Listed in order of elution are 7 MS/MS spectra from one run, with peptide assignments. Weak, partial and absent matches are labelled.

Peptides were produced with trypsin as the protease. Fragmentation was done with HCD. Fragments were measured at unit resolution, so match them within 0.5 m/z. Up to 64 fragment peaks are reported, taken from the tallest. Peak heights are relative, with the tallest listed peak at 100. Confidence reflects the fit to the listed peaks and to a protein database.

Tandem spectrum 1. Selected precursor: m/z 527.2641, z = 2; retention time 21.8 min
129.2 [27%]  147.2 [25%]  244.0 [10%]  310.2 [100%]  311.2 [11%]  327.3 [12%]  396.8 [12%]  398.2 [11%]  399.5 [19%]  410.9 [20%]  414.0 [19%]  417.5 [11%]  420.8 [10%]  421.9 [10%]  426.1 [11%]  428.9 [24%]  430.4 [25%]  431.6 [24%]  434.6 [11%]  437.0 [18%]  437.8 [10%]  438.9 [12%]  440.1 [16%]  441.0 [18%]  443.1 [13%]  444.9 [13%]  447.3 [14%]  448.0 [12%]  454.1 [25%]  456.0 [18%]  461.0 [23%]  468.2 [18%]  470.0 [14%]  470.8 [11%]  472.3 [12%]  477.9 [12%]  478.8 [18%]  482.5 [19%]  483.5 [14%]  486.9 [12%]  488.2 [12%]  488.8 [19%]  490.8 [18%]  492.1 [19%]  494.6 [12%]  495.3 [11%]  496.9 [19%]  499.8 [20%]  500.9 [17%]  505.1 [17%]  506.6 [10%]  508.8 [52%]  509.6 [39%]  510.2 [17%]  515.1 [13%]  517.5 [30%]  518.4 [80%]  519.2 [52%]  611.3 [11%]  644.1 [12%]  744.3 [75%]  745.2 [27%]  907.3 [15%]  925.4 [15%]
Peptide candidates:
1) KEK[Carbamidomethyl]GEDYK (0.35)
2) anything else (0.65)
Marked peaks: 129.2 y1-H2O | 147.2 y1 | 310.2 y2 | 443.1 b3 | 518.4 prec-H2O++ | 611.3 y5 or b5-H2O | 744.3 b6 | 745.2 b6 isotope | 925.4 y7

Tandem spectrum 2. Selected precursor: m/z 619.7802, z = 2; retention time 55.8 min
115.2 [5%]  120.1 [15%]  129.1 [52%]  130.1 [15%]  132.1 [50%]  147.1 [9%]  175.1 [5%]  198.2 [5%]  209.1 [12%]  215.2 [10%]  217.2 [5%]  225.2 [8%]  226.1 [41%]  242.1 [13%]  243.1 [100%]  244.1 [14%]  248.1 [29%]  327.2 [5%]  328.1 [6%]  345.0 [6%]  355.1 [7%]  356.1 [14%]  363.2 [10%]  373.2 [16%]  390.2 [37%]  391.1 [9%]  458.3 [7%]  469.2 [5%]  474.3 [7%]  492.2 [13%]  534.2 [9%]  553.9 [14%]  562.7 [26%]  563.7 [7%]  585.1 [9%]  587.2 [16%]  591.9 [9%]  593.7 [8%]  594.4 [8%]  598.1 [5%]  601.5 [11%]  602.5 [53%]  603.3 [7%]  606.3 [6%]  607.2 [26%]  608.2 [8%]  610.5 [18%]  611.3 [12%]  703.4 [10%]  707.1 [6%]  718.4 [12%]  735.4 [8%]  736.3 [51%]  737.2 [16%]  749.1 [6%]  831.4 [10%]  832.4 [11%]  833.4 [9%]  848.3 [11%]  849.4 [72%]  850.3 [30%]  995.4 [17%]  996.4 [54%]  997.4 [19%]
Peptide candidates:
1) NQFLEN[Deamidated]EDTK (0.99)
Marked peaks: 120.1 Imm-F | 129.1 y1-H2O | 147.1 y1 | 215.2 a2 | 226.1 b2-NH3 | 243.1 b2 | 248.1 y2 | 363.2 y3 | 373.2 b3-NH3 | 390.2 b3 | 391.1 b3 isotope | 474.3 y4-H2O | 492.2 y4 | 553.9 y9-H2O++ | 562.7 y9++ | 607.2 y5 | 608.2 y5 isotope | 736.3 y6 | 737.2 y6 isotope | 831.4 y7-H2O | 849.4 y7 | 850.3 y7 isotope | 996.4 y8 | 997.4 y8 isotope

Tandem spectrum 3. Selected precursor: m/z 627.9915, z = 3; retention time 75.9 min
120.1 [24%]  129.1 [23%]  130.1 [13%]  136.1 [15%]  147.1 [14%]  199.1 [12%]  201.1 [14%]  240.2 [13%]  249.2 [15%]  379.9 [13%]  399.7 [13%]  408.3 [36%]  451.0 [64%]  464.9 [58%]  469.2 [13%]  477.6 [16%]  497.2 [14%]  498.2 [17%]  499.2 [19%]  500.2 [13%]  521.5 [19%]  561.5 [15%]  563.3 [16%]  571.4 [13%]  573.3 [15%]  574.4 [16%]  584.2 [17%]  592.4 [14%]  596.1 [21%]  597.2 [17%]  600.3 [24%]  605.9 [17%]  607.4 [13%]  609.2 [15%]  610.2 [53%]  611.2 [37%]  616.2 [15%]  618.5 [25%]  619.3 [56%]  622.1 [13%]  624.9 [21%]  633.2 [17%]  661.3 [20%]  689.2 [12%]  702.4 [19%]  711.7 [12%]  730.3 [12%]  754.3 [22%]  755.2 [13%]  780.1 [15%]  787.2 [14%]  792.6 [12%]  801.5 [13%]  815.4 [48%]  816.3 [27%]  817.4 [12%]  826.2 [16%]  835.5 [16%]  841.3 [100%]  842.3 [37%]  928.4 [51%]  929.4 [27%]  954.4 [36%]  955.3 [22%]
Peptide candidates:
1) KEK[Carbamidomethyl]AFPGIISEDFSEK (0.60)
2) K[Carbamidomethyl]EKAFPGIISEDFSEK (0.05)
3) anything else (0.35)
Localization is not certain.
Marked peaks (first sequence): 120.1 Imm-F | 147.1 y1 | 379.9 b6++ | 408.3 b7++ | 464.9 b8++ | 477.6 y8++ | 497.2 b4-NH3 | 521.5 b9++ | 622.1 prec-H2O+++ | 661.3 b5 | 730.3 a6 | 754.3 y6 | 755.2 y6 isotope | 815.4 b7 | 816.3 b7 isotope | 841.3 y7 | 842.3 y7 isotope | 928.4 b8 | 929.4 b8 isotope | 954.4 y8 | 955.3 y8 isotope

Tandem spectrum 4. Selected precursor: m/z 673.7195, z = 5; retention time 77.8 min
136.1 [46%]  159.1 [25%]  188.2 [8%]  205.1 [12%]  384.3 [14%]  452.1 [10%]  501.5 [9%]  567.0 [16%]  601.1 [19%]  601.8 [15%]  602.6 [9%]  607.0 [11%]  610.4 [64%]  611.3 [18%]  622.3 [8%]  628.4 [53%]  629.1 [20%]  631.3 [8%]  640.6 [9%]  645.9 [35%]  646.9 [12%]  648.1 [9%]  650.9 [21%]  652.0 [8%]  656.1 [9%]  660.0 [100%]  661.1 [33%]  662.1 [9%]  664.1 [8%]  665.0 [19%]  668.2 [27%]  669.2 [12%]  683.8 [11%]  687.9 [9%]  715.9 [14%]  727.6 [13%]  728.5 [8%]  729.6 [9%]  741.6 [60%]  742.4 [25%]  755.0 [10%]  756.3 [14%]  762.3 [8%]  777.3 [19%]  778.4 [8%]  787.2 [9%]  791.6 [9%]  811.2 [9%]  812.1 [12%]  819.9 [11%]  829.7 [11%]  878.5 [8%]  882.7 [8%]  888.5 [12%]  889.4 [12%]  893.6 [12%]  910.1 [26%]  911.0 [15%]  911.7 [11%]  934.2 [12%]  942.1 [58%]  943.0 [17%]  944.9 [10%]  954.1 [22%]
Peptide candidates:
1) RLRPEDSFMSVYPM[Oxidation]QTEHHQTPLDYNR via the M+1 peak (0.98)
Marked peaks: 136.1 Imm-Y | 384.3 b6++ | 452.1 y3 | 501.5 b8++ | 567.0 b9++ or y4 | 610.4 b10++ | 628.4 y15+++ | 660.0 b11++ | 741.6 b12++ | 777.3 y6 | 778.4 y6 isotope | 819.9 y13++ | 878.5 y7 | 893.6 y14++ | 942.1 y15++

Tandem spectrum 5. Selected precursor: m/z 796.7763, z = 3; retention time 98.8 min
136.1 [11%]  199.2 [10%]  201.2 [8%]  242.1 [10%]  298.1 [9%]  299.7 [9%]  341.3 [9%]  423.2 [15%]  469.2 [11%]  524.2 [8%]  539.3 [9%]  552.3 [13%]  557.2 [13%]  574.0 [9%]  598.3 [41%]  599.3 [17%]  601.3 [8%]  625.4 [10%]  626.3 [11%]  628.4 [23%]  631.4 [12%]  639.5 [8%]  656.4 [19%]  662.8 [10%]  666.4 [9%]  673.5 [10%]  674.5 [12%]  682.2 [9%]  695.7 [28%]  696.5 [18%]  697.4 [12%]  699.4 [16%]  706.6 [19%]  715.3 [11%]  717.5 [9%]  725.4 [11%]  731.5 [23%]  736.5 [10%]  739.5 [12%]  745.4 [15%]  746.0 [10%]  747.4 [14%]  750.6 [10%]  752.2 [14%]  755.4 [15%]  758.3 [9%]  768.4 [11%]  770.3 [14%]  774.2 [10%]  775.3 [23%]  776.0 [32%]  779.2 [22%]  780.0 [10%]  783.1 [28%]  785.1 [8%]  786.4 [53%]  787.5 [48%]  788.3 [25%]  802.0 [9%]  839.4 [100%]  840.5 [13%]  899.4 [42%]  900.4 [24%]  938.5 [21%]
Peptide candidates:
1) LLSK[Carbamidomethyl]EPNPPIDEVISTPGVVAR (0.55)
2) [Carbamidomethyl]-LLSKEPNPPIDEVISTPGVVAR (0.10)
3) LLSKE[Carbamidomethyl]PNPPIDEVISTPGVVAR (0.05)
4) anything else (0.30)
Localization is not certain.
Marked peaks (first sequence): 199.2 a2 | 299.7 y6++ | 598.3 y6 | 599.3 y6 isotope | 628.4 b5 | 631.4 b11++ | 695.7 b12++ | 699.4 y7 | 725.4 b6 | 736.5 b13-H2O++ | 745.4 b13++ | 768.4 y8-H2O | 775.3 y15++ | 786.4 y8 | 802.0 b14++ | 839.4 b7 | 840.5 b7 isotope | 899.4 y9 | 900.4 y9 isotope

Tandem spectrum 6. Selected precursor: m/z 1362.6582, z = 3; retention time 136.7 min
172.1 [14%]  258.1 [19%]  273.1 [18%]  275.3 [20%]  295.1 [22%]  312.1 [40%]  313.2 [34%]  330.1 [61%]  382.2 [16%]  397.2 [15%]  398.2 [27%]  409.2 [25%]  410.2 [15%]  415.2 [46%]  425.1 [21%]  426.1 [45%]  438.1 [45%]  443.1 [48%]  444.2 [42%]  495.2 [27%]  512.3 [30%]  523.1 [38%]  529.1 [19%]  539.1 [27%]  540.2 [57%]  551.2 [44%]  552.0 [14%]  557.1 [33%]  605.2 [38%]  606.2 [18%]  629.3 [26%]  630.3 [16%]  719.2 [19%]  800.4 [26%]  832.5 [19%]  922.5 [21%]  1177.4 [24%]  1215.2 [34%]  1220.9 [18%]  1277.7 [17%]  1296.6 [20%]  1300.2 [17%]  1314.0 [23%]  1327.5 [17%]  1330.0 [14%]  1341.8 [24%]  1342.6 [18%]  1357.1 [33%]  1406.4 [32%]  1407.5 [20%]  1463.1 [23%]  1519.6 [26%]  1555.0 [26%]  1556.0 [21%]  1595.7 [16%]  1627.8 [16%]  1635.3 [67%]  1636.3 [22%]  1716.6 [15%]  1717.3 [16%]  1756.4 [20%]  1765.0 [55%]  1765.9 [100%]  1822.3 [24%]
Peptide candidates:
1) NGTGINPYC[Carbamidomethyl]ALIEEAYGLDKIEFLQSHENQEIYQK via the M+1 peak (0.70)
2) NGTGINPYC[Carbamidomethyl]ALIEEAYGLDKIEFLQ[Deamidated]SHENQEIYQK (0.15)
3) anything else (0.15)
Deamidation and a 13C precursor both add about 1 Da.
Marked peaks (first sequence): 172.1 b2 | 258.1 y2-NH3 | 273.1 b3 | 312.1 b4-H2O | 330.1 b4 | 409.2 b8++ | 425.1 b5-H2O | 426.1 b5-NH3 | 438.1 y3 | 443.1 b5 | 539.1 b6-H2O | 551.2 y4 | 552.0 y4 isotope | 557.1 b6 | 832.5 y13++ | 922.5 y7 | 1215.2 y30+++ | 1341.8 b24++ or y22++ | 1406.4 y23++ | 1463.1 y24++ | 1519.6 y25++ | 1555.0 y26++ | 1716.6 y28++ | 1765.0 y29++ | 1822.3 y30++

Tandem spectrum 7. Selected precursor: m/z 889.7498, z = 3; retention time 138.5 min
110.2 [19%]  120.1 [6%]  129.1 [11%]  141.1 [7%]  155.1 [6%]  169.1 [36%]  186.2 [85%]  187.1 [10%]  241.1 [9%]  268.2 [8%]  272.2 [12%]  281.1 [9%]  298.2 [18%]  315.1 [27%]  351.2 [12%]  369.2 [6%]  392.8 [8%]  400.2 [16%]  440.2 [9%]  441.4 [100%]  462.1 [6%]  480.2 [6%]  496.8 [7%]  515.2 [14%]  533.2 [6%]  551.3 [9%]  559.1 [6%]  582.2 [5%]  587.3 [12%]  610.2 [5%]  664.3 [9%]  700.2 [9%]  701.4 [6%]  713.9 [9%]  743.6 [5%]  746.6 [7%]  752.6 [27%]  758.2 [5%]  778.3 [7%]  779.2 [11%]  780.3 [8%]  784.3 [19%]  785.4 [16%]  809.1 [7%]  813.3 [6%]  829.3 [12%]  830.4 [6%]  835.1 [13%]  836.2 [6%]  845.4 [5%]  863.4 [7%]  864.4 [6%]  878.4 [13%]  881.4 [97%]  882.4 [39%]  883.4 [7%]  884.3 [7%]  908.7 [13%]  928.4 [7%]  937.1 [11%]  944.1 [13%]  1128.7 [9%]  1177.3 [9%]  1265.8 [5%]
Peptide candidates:
1) GQEPGLTAFLEVS[Phospho]FTEPPGDDKPR (0.75)
2) GQEPGLTAFLEVSFT[Phospho]EPPGDDKPR (0.20)
Localization is not certain.
Marked peaks (first sequence): 120.1 Imm-F | 169.1 b2-NH3 | 186.2 b2 | 272.2 y2 | 298.2 b3-NH3 | 315.1 b3 | 392.8 y7++ | 400.2 y3 | 441.4 y8++ | 515.2 y4 | 582.2 b6 | 664.3 y12-H3PO4++ | 752.6 y20+++ or y21-H3PO4+++ | 778.3 y14-H3PO4++ | 779.2 b14++ or y21-H2O+++ | 784.3 y7 | 829.3 b15++ | 835.1 y15-H3PO4++ | 845.4 b16-H3PO4++ | 863.4 y8-H2O | 881.4 y8 | 882.4 y8 isotope | 908.7 y16-H3PO4++ | 944.1 y17-H3PO4++ | 1128.7 y20++ | 1177.3 y21++